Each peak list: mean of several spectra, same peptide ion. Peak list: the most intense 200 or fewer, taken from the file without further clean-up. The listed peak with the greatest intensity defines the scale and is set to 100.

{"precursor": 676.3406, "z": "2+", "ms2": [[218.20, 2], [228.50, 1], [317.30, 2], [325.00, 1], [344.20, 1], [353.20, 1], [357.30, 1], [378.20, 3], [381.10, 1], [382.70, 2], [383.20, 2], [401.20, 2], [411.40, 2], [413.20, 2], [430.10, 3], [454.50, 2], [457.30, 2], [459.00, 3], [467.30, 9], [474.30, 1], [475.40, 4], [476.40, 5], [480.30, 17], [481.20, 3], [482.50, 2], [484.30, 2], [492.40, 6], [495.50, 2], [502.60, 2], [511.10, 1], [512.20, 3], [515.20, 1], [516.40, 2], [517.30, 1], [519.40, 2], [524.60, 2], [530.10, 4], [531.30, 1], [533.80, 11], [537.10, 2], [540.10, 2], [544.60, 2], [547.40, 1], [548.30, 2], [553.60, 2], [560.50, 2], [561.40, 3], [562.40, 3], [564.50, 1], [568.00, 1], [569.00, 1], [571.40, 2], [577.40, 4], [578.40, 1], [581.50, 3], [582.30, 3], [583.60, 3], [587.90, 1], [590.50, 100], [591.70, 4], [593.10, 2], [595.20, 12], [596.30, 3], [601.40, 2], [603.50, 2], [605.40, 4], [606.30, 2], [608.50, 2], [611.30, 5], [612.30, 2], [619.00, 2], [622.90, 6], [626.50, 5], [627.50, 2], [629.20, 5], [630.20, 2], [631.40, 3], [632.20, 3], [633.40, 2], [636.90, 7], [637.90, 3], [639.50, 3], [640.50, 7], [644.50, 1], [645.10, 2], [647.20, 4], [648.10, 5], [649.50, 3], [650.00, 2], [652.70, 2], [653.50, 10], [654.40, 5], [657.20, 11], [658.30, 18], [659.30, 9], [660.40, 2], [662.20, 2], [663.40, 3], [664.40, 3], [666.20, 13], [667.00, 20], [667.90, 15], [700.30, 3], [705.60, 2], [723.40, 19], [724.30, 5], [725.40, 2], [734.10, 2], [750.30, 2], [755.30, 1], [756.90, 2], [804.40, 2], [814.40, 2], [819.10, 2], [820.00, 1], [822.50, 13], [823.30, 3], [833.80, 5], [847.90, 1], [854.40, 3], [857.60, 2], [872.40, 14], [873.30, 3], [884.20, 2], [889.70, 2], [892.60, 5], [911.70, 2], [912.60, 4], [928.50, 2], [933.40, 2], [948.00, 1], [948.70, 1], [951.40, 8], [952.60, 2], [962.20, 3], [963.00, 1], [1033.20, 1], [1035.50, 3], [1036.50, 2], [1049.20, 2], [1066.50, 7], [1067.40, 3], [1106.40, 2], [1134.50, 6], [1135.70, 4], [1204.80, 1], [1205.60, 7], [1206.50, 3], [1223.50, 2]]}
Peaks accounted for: y4 (480.30); y5 (595.20); y6 (723.40); y7 (822.50); y9 (1066.50); y9++ (533.80); y10++ (590.50); b4 (401.20); b6 (629.20); b8 (872.40); b9 (1035.50); b10 (1134.50); b11 (1205.60); y8-H2O++ (467.30); b5-H2O (512.20); b6-H2O (611.30); b8-H2O (854.40); y4 isotope (481.20); y5 isotope (596.30); b6-H2O isotope (612.30); b6 isotope (630.20); y6 isotope (724.30); b8 isotope (873.30); b9 isotope (1036.50); y9 isotope (1067.40); b10 isotope (1135.70); b11 isotope (1206.50)
Peptide call: GDLDEVKDYVAK (prob. 0.99)
Mods: none
Molecular formula: C59H94N14O22
Calculated mass: 1350.6667 Da
Matched intensity: 41%
Protein: Myotrophin (Mtpn, P62775)
Residues: 13-24
Order taken from the database: G1-D2

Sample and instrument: Species of origin: Rattus norvegicus. Spectra were acquired by CID fragmentation. Fragment m/z values are accurate only to about 0.5.